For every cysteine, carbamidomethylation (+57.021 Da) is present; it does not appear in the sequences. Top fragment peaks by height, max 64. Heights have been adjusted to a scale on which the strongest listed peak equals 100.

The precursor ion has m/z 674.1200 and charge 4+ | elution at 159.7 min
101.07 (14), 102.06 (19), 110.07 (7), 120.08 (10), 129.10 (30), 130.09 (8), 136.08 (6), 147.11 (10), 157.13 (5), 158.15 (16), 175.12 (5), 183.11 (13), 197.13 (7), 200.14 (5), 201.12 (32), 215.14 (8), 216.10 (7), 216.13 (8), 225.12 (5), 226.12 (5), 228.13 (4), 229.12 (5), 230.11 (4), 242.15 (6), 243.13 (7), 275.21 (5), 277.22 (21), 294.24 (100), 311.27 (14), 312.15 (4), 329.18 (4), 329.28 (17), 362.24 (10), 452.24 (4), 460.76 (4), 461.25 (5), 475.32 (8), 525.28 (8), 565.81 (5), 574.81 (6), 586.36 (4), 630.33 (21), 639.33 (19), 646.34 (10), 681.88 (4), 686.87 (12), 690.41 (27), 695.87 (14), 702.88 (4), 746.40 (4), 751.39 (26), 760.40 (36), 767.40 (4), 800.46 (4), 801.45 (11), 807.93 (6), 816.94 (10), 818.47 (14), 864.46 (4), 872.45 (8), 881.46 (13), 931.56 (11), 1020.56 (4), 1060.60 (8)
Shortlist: {"EVTQLRHGVQELEIELQSQLSKK via the M+1 peak": "90%"}
Mods: none; Molecular formula: C116H198N34O39; Share of listed intensity explained: 65%; Backbone bonds with an ion: 16 of 22; From protein: Keratin, type I cytoskeletal 9 (KRT9, P35527); Location: 369-391
Fragment assignments:
ion	m/z
Imm-Q	101.07
a1	102.06
Imm-H	110.07
y1-H2O	129.10
y1-NH3	130.09
y1	147.11
internal VQ-CO	200.14
a2	201.12
internal EL-CO	215.14
internal QS	216.10
internal SK	216.13
internal EL-H2O	225.12
internal VQ	228.13
b2	229.12
internal TQ	230.11
internal QL	242.15
internal EL	243.13
y2	275.21
b3-H2O	312.15
internal VTQ	329.18
y3	362.24
b8-H2O^2+	452.24
b8^2+	461.25
y4	475.32
b10-H2O^2+	565.81
b10^2+	574.81
b11-H2O^2+	630.33
b11^2+	639.33
b12-H2O^2+	686.87
y6	690.41
b12^2+	695.87
b13-H2O^2+	751.39
b13^2+	760.40
y7-H2O	800.46
y7-NH3	801.45
b14-H2O^2+	807.93
b14^2+	816.94
y7	818.47
b7	864.46
b15-H2O^2+	872.45
b15^2+	881.46
y8	931.56
b9	1020.56
y9	1060.60

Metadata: This one is from Homo sapiens. Conditions of this sample: material: peripheral blood mononuclear cells; treatment: untreated control; extract: nuclear proteins; method: Q Exactive LC-MS/MS. The sample was digested using trypsin. The technique used to fragment the peptides was HCD.